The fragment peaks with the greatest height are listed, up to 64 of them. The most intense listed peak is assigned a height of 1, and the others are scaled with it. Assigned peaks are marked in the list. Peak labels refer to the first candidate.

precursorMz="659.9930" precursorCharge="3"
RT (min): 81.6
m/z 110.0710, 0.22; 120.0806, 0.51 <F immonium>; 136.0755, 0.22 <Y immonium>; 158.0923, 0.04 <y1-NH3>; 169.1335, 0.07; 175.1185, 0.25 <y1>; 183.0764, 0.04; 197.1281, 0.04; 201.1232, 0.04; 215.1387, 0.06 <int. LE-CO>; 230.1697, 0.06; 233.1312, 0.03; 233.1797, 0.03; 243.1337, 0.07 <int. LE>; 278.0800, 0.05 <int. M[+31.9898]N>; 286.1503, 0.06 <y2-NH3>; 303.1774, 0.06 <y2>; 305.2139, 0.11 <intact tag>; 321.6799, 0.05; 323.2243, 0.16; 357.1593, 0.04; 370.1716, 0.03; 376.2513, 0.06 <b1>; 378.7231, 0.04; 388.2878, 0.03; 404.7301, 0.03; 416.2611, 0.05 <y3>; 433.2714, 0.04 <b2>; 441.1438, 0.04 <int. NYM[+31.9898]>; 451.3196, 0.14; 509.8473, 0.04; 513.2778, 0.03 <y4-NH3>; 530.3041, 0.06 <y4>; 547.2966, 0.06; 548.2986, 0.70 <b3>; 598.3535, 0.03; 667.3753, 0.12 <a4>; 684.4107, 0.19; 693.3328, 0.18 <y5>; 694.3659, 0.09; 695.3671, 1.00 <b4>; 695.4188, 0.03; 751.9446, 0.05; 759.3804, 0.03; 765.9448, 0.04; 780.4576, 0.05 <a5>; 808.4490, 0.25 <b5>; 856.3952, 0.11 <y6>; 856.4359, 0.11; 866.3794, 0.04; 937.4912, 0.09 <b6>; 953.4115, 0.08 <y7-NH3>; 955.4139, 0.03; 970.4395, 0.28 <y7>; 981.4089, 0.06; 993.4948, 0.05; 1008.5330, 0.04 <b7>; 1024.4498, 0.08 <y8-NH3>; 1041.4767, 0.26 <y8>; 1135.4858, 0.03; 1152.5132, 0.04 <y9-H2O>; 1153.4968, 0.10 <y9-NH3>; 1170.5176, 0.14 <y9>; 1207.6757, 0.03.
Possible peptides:
- [+304.2071]-AGDFLEANYM[+31.9898]NLQR [0.90]
Modified residues: a TMTpro tag on the N-terminus and dioxidation on M10
Chemical formula: C79[13C]7H133N21[15N]2O28S
Mass error: -0.8 ppm
Bonds covered: 13 of 13
Species: Homo sapiens
Residues the ladder does not order: none

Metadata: Species of origin: Homo sapiens. Protease for the digest: trypsin. Mass spectrometer Orbitrap Exploris 480, fragmentation HCD.